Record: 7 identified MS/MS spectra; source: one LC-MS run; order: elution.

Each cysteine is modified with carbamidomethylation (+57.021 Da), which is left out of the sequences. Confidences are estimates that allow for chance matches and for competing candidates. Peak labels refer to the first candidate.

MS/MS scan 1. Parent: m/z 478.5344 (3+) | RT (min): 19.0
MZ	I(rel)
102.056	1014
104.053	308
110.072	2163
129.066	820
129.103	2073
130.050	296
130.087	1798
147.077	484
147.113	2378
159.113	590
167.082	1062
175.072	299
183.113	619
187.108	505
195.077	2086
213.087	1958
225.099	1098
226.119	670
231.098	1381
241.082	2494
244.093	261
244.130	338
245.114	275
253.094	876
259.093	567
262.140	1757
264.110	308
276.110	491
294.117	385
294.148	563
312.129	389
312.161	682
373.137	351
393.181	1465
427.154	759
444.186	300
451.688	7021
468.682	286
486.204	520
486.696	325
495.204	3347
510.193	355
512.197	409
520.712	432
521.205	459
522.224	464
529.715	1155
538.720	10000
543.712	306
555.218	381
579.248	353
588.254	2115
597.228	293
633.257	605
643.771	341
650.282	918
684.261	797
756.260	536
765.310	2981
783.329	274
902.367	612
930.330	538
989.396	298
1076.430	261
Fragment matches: [(147.113, "y(1)+"), (262.140, "y(2)+"), (393.181, "y(3)+"), (522.224, "y(4)+"), (650.282, "y(5)+"), (765.310, "y(6)+"), (902.367, "y(7)+"), (451.688, "y(7)++"), (989.396, "y(8)+"), (495.204, "y(8)++"), (1076.430, "y(9)+"), (538.720, "y(9)++"), (588.254, "y(10)++"), (259.093, "b(2)+"), (521.205, "b(9)++"), (129.103, "y(1)-H2O+"), (130.087, "y(1)-NH3+"), (244.130, "y(2)-H2O+"), (245.114, "y(2)-NH3+"), (633.257, "y(5)-NH3+"), (486.204, "y(8)-H2O++"), (486.696, "y(8)-NH3++"), (529.715, "y(9)-H2O++"), (579.248, "y(10)-H2O++"), (643.771, "y(11)-H2O++"), (241.082, "b(2)-H2O+"), (102.056, "a(1)+"), (231.098, "a(2)+"), (147.077, "int. SS-CO"), (159.113, "int. VS-CO"), (175.072, "int. SS"), (187.108, "int. VS"), (225.099, "int. SH"), (244.093, "int. DQ"), (253.094, "int. HD"), (312.129, "int. SSH"), (373.137, "int. DQE"), (510.193, "int. HDQE"), (104.053, "immonium M"), (110.072, "immonium H")]
Possible sequences:
#1 EEVSSHDQEMDK, secure, 99%
Mods: none; Formula: C56H88N16O26S; Calculated mass: 1432.5776 Da; Matched intensity: 78%; Backbone bonds with an ion: 10 of 11; From protein: Cingulin-like protein 1 (CGNL1, Q0VF96); Location: 769-780; Protein's organism: Homo sapiens

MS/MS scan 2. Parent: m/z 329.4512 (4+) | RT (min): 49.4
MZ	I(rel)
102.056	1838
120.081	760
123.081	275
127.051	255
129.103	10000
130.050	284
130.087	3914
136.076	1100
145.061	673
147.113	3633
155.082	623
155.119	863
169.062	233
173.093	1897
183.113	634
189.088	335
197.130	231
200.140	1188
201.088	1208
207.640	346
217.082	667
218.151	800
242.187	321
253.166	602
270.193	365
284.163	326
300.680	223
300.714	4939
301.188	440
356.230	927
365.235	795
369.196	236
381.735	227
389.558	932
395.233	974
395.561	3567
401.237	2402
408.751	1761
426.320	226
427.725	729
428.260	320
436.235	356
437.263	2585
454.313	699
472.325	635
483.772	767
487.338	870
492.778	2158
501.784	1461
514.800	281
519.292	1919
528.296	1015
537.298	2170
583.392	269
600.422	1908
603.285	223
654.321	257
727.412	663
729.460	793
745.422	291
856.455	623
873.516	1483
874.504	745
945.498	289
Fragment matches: [(147.113, "y(1)+"), (218.151, "y(2)+"), (487.338, "y(4)+"), (600.422, "y(5)+"), (300.714, "y(5)++"), (729.460, "y(6)+"), (365.235, "y(6)++"), (408.751, "y(7)++"), (873.516, "y(8)+"), (437.263, "y(8)++"), (501.784, "y(9)++"), (537.298, "y(10)++"), (401.237, "y(11)+++"), (242.187, "b(2)+"), (492.778, "b(9)++"), (129.103, "y(1)-H2O+"), (130.087, "y(1)-NH3+"), (200.140, "y(2)-H2O+"), (583.392, "y(5)-NH3+"), (356.230, "y(6)-H2O++"), (428.260, "y(8)-H2O++"), (528.296, "y(10)-H2O++"), (483.772, "b(9)-H2O++"), (127.051, "int. GS-H2O"), (145.061, "int. GS"), (173.093, "int. AE-CO"), (189.088, "int. SE-CO"), (201.088, "int. AE"), (217.082, "int. SE"), (270.193, "int. IR"), (454.313, "int. IRLA"), (102.056, "immonium E")]
Possible sequences:
#1 LKAEGSEIRLAK, secure, 99%
Mods: none; Formula: C57H103N17O18; Calculated mass: 1313.7667 Da; Matched intensity: 73%; Backbone bonds with an ion: 11 of 11; From protein: Protein disulfide-isomerase (P4HB, P07237); Location: 70-81; Protein's organism: Homo sapiens

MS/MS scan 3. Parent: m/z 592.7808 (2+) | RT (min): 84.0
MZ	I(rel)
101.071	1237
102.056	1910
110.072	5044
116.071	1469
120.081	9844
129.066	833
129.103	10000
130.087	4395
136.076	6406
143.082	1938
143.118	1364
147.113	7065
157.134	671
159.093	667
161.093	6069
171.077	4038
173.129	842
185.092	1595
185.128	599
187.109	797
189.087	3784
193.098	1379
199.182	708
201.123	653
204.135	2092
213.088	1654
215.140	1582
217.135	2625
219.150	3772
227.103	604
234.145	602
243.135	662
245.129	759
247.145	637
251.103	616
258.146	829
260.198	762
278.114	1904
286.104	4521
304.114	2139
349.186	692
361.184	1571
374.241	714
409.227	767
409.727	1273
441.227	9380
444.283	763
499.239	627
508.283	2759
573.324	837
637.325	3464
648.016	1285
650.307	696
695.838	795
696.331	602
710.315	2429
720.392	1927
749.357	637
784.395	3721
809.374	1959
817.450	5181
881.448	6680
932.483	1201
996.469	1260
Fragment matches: [(147.113, "y(1)+"), (260.198, "y(2)+"), (508.283, "y(4)+"), (637.325, "y(5)+"), (784.395, "y(6)+"), (881.448, "y(7)+"), (441.227, "y(7)++"), (996.469, "y(8)+"), (189.087, "b(2)+"), (304.114, "b(3)+"), (129.103, "y(1)-H2O+"), (130.087, "y(1)-NH3+"), (444.283, "y(4)-CH4SO+"), (573.324, "y(5)-CH4SO+"), (720.392, "y(6)-CH4SO+"), (817.450, "y(7)-CH4SO+"), (409.227, "y(7)-CH4SO++"), (171.077, "b(2)-H2O+"), (286.104, "b(3)-H2O+"), (161.093, "a(2)+"), (185.092, "int. DP-CO"), (213.088, "int. DP"), (217.135, "int. PF-CO"), (245.129, "int. PF"), (102.056, "immonium E"), (120.081, "immonium F")]
Possible sequences:
#1 TSDPFETM[Oxidation]LK, secure, 99%
Mods: oxidation on M8; Formula: C51H81N11O19S; Calculated mass: 1183.5431 Da; Matched intensity: 65%; Backbone bonds with an ion: 7 of 9; From protein: Cytochrome P450 20A1 (CYP20A1, Q6UW02); Location: 96-105; Protein's organism: Homo sapiens

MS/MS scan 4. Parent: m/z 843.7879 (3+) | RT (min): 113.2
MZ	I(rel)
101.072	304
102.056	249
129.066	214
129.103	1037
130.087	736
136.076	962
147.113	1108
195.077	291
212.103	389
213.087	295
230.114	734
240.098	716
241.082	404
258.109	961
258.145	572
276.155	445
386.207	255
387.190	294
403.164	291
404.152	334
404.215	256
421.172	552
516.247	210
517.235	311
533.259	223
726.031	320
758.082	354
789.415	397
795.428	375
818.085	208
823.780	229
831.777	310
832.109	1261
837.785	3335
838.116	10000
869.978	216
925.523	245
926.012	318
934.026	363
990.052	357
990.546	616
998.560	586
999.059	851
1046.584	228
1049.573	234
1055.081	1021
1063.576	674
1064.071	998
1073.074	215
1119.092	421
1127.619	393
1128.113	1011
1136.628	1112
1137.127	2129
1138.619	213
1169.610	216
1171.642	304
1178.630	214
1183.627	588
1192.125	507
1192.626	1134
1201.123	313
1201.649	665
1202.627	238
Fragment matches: [(147.113, "y(1)+"), (276.155, "y(2)+"), (404.215, "y(3)+"), (533.259, "y(4)+"), (1171.642, "y(9)+"), (934.026, "y(15)++"), (998.560, "y(16)++"), (1055.081, "y(17)++"), (1136.628, "y(18)++"), (758.082, "y(18)+++"), (258.109, "b(2)+"), (421.172, "b(3)+"), (999.059, "b(16)++"), (1063.576, "b(17)++"), (1127.619, "b(18)++"), (1192.125, "b(19)++"), (129.103, "y(1)-H2O+"), (130.087, "y(1)-NH3+"), (258.145, "y(2)-H2O+"), (386.207, "y(3)-H2O+"), (387.190, "y(3)-NH3+"), (925.523, "y(15)-NH3++"), (1046.584, "y(17)-NH3++"), (1128.113, "y(18)-NH3++"), (1192.626, "y(19)-NH3++"), (240.098, "b(2)-H2O+"), (241.082, "b(2)-NH3+"), (403.164, "b(3)-H2O+"), (404.152, "b(3)-NH3+"), (516.247, "b(4)-H2O+"), (517.235, "b(4)-NH3+"), (869.978, "b(14)-NH3++"), (926.012, "b(15)-H2O++"), (990.052, "b(16)-H2O++"), (990.546, "b(16)-NH3++"), (1119.092, "b(18)-NH3++"), (1183.627, "b(19)-NH3++"), (101.072, "a(1)+"), (230.114, "a(2)+"), (837.785, "parent-H2O+++"), (838.116, "parent-NH3+++"), (102.056, "immonium E"), (136.076, "immonium Y"), (1064.071, "b(17)++ isotope"), (1137.127, "y(18)++ isotope")]
Possible sequences:
#1 QEYLEVQRQLAIQRLQEQEK, secure, 99%
Mods: none; Formula: C109H181N33O36; Calculated mass: 2528.3347 Da; Matched intensity: 85%; Backbone bonds with an ion: 9 of 19; From protein: Hepatocyte growth factor-regulated tyrosine kinase substrate (HGS, O14964); Location: 522-541; Protein's organism: Homo sapiens

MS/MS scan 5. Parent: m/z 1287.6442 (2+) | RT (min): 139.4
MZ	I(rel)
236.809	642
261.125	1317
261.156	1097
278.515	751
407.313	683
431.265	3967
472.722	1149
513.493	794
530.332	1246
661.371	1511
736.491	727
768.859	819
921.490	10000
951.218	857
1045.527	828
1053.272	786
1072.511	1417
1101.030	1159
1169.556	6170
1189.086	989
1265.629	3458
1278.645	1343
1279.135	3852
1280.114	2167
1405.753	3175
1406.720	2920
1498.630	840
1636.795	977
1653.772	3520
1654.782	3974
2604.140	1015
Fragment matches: [(261.156, "y(2)+"), (431.265, "y(4)+"), (530.332, "y(5)+"), (661.371, "y(6)+"), (921.490, "y(8)+"), (1405.753, "y(12)+"), (1169.556, "b(10)+"), (1653.772, "b(14)+"), (1072.511, "b(18)++"), (1101.030, "b(19)++"), (768.859, "b(13)-H2O++"), (1278.645, "parent-H2O++"), (1279.135, "parent-NH3++"), (261.125, "int. PY"), (1654.782, "b(14)+ isotope")]
Possible sequences:
#1 TPEELQAERN[Deamidated]FHTVPYMVGINK, probable, 85%
Mods: deamidation on N10; Formula: C114H176N30O36S; Calculated mass: 2573.2584 Da; Matched intensity: 69%; Backbone bonds with an ion: 7 of 21; From protein: Liver carboxylesterase 1 (CES1, P23141); Location: 331-352; Protein's organism: Homo sapiens

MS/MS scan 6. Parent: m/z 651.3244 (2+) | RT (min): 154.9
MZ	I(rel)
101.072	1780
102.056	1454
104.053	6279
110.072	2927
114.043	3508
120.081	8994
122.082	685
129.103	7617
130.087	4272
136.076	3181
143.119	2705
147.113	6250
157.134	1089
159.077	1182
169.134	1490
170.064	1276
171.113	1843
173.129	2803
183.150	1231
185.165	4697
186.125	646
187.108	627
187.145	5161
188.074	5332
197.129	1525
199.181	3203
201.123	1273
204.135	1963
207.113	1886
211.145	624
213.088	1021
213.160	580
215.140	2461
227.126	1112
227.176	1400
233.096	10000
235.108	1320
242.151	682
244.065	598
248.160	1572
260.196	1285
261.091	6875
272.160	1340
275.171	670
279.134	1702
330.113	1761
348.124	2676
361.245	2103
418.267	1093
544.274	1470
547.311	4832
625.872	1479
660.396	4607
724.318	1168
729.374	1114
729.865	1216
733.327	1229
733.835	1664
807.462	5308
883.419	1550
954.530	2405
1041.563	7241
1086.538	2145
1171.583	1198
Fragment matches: [(147.113, "y(1)+"), (260.196, "y(2)+"), (361.245, "y(3)+"), (547.311, "y(5)+"), (660.396, "y(6)+"), (807.462, "y(7)+"), (954.530, "y(8)+"), (1041.563, "y(9)+"), (261.091, "b(2)+"), (348.124, "b(3)+"), (129.103, "y(1)-H2O+"), (130.087, "y(1)-NH3+"), (330.113, "b(3)-H2O+"), (233.096, "a(2)+"), (143.119, "int. LG-CO"), (171.113, "int. LG"), (187.145, "int. TL-CO"), (197.129, "int. TL-H2O"), (207.113, "int. SF-CO"), (215.140, "int. TL"), (235.108, "int. SF"), (102.056, "immonium E"), (104.053, "immonium M"), (120.081, "immonium F")]
Possible sequences:
#1 MESFFLGETLK, probable, 90%
Mods: none; Formula: C60H92N12O18S; Calculated mass: 1300.6373 Da; Matched intensity: 61%; Backbone bonds with an ion: 8 of 10; From protein: Endoplasmic reticulum mannosyl-oligosaccharide 1,2-alpha-mannosidase (MAN1B1, Q9UKM7); Location: 656-666; Protein's organism: Homo sapiens

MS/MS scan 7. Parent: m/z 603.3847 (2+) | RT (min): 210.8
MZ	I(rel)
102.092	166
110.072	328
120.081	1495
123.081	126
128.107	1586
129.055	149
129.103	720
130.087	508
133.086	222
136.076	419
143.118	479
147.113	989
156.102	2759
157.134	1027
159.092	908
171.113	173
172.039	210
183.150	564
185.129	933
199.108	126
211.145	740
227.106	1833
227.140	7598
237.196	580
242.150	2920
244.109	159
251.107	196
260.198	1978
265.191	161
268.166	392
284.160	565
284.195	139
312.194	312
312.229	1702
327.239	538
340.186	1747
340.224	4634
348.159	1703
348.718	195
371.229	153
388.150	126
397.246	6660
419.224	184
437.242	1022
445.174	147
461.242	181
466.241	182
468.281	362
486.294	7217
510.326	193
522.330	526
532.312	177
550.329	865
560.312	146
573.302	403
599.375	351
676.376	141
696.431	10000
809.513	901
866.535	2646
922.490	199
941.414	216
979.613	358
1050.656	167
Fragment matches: [(147.113, "y(1)+"), (260.198, "y(2)+"), (486.294, "y(4)+"), (599.375, "y(5)+"), (696.431, "y(6)+"), (348.718, "y(6)++"), (809.513, "y(7)+"), (866.535, "y(8)+"), (979.613, "y(9)+"), (1050.656, "y(10)+"), (156.102, "b(1)+"), (227.140, "b(2)+"), (340.224, "b(3)+"), (397.246, "b(4)+"), (510.326, "b(5)+"), (129.103, "y(1)-H2O+"), (130.087, "y(1)-NH3+"), (371.229, "y(3)-H2O+"), (468.281, "y(4)-H2O+"), (128.107, "a(1)+"), (312.229, "a(3)+"), (143.118, "int. LG-CO"), (157.134, "int. AL-CO"), (171.113, "int. LG"), (183.150, "int. IP-CO"), (185.129, "int. AL"), (211.145, "int. IP"), (242.150, "int. ALG"), (268.166, "int. GIP"), (284.195, "int. LGI"), (340.186, "int. LPE"), (437.242, "int. PLPE")]
Possible sequences:
#1 [Acetyl]-IALGIPLPEIK, secure, 99%
Mods: acetylation on the N-terminus; Formula: C58H100N12O15; Calculated mass: 1204.7431 Da; Matched intensity: 82%; Backbone bonds with an ion: 9 of 10; From protein: Carbamoyl-phosphate synthase [ammonia], mitochondrial (CPS1, P31327); Location: 741-751; Protein's organism: Homo sapiens

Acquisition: The sample was taken from Homo sapiens. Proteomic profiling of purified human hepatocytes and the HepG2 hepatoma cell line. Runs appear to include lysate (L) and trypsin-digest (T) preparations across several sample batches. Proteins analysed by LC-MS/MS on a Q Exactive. Conditions of this sample: method: Q Exactive, LC-MS/MS. Peptides were generated by digestion with trypsin. Peptides were fragmented with HCD.